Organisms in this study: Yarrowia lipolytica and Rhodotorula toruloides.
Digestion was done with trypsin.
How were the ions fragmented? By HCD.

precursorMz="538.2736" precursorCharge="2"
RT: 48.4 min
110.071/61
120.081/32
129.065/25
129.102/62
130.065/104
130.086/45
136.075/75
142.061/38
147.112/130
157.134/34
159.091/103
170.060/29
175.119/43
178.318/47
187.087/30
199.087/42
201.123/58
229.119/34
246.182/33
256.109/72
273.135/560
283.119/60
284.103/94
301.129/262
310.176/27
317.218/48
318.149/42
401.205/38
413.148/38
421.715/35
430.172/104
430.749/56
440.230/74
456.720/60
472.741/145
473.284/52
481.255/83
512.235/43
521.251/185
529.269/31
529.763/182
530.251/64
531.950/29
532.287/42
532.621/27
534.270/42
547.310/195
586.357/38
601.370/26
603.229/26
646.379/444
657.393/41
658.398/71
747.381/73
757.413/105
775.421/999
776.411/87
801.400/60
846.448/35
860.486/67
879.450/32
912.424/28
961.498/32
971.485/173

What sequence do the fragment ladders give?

Precursor m/z = 538.2736, charge = 2+, neutral mass = 1074.533 Da.

y series, read from the C-terminus, starting from water plus a proton (19.018):
y1 147.112: +128.094 = K
y2 246.182: +99.070 = V
y3 317.218: +71.036 = A
y5 547.310: +230.092 = a gap that could be E + T, or M + V
y6 646.379: +99.069 = V
y7 775.421: +129.042 = E
y8 961.498: +186.077 = W
From the final y ion to the whole peptide (MH+): 114.04 = N

The b series goes from the N-terminus, and its starting value is a proton (1.007):
b2 301.129: +300.122 = a gap that could be H + Y, or N + W
b3 430.172: +129.043 = E

Together the steps give NWEV(230.092 Da)AVK, with each open stretch written as its mass.

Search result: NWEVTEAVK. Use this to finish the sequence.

- TE: calculated 230.090, observed 230.092
Total: 1074.535 Da calculated, 1074.533 Da from the precursor.

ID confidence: confident
Identified fragments: y_1-18 at 129.102, y_1-17 at 130.086, y_1 at 147.112, immonium W at 159.091, int. VT at 201.123, int. EV at 229.119, y_2 at 246.182, a_2 at 273.135, b_2-18 at 283.119, b_2-17 at 284.103, b_2 at 301.129, y_3 at 317.218, int. VTEA at 401.205, b_3-17 at 413.148, b_3 at 430.172, y_8-17^2 at 472.741, y_8^2 at 481.255, precursor-18^2 at 529.269, precursor-17^2 at 529.763, y_5 at 547.310, y_6 at 646.379, y_7-18 at 757.413, y_7 at 775.421, y_8 at 961.498